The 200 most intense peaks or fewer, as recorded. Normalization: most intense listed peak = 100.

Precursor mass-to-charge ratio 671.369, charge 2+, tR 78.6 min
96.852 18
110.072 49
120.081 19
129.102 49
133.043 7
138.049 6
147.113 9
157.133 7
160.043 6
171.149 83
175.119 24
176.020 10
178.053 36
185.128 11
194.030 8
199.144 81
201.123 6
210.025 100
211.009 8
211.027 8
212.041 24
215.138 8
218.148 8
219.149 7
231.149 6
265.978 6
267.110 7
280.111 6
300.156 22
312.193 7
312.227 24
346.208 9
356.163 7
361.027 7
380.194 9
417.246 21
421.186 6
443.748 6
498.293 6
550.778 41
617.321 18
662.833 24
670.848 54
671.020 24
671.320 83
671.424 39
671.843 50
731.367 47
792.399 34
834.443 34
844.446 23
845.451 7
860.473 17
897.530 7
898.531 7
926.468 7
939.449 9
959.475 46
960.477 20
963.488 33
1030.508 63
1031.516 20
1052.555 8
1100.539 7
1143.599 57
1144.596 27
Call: VVLADINAEAGAAK (fairly confident)
Formula: C58H100N16O20 | Calculated monoisotopic mass: 1340.7300 Da | Share of listed intensity explained: 43% | Bond coverage: 10 of 13 | From protein: Probable short-chain dehydrogenase (PA2554, Q9I0T0) | Residues: 32-45 | Organism: Pseudomonas aeruginosa | Neutral mass: 1340.723 Da | Order taken from the database: A8-E9, G11-A12
Peak annotations: y1 = 147.11, y2 = 218.15, y4 = 346.21, y5 = 417.25, y7 = 617.32, y8 = 731.37, y9 = 844.45, y10 = 959.48, y11 = 1030.51, y12 = 1143.60, b2 = 199.14, b3 = 312.23, b5 = 498.29, y1-H2O = 129.10, y2-NH3 = 201.12, y7-H2O++ = 300.16, a2 = 171.15, LA-CO internal = 157.13, LA internal = 185.13, y9 isotope = 845.45, y10 isotope = 960.48, y11 isotope = 1031.52, y12 isotope = 1144.60

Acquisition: Sample species: Pseudomonas aeruginosa PAO1. The study asks how Pseudomonas aeruginosa changes its proteome when it senses siderophores made by other microbes (xenosiderophores). PAO1 was grown under iron starvation with or without different xenosiderophores, and cell lysates were analysed by shotgun proteomics in biological triplicates. Sample conditions: strain: PAO1; material: cell lysate; medium: iron-starvation medium. The digesting enzyme was trypsin. Instrument used: Q Exactive.